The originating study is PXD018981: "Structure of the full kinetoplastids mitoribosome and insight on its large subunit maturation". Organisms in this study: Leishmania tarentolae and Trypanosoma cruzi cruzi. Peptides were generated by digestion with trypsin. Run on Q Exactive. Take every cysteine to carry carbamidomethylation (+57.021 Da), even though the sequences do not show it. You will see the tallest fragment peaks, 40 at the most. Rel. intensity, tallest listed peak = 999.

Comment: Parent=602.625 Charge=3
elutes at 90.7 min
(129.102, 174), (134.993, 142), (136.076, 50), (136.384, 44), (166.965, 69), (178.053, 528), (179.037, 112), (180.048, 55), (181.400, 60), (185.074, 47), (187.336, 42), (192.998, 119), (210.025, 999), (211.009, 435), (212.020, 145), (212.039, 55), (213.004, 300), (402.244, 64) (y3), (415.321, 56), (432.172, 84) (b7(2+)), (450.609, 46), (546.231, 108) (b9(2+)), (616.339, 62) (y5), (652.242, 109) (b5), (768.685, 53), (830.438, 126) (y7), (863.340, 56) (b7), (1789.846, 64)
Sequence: HFDHDPNLDVVDLNR
Assignment confidence: 0.90
Mods: none; Theoretical neutral mass: 1804.8493 Da; Share of listed intensity explained: 15%; Neutral mass: 1804.853 Da; Residues the ladder does not order: H1-D5, P6-N7, V11-D12, L13-R15